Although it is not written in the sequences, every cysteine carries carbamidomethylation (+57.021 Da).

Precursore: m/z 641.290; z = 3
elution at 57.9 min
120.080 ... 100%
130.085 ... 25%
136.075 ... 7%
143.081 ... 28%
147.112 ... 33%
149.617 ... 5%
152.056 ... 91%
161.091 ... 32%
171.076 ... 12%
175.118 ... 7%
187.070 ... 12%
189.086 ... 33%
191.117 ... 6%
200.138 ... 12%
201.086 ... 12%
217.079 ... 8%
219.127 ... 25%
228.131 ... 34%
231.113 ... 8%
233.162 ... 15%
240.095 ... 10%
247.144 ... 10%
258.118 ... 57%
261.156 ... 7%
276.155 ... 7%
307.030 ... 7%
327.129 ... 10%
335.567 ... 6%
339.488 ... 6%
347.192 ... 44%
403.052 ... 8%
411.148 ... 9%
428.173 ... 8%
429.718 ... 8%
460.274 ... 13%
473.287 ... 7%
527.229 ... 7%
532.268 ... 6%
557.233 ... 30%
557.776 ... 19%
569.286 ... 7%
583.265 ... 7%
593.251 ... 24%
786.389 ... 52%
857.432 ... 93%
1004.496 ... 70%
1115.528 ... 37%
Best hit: STGEAFVQFAS[Phospho]QEIAEK [99%]
PTMs: phosphorylation on S11 | Formula: C81H125N20O32P | Calculated mass: 1920.8506 Da | Share of listed intensity explained: 58% | Residues whose order the peaks leave open: S1-T2, G3-F6, V7-E13
Peak assignments: immonium F at 120.080; y1-NH3 at 130.085; y1 at 147.112; a2 at 161.091; b2-H2O at 171.076; int(GE) at 187.070; b2 at 189.086; int(VQ-CO) at 200.138; int(EA) at 201.086; int(VQ) at 228.131; int(FV) at 247.144; y2 at 276.155; y3 at 347.192; b5-H2O at 428.173; y4 at 460.274; b6 at 593.251; y7-H3PO4 at 786.389; y8-H3PO4 at 857.432; y9-H3PO4 at 1004.496

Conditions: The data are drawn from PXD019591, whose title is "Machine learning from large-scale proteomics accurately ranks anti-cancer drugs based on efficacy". The sample was prepared from Homo sapiens. Urea lysis, trypsin digestion, Oasis HLB desalting, TiO2 phosphopeptide enrichment; LC-MS/MS on Dionex UltiMate 3000 with Q Exactive Plus, 60 min gradient, data-dependent HCD acquisition. Digestion was done with trypsin. Which instrument? Q Exactive Plus.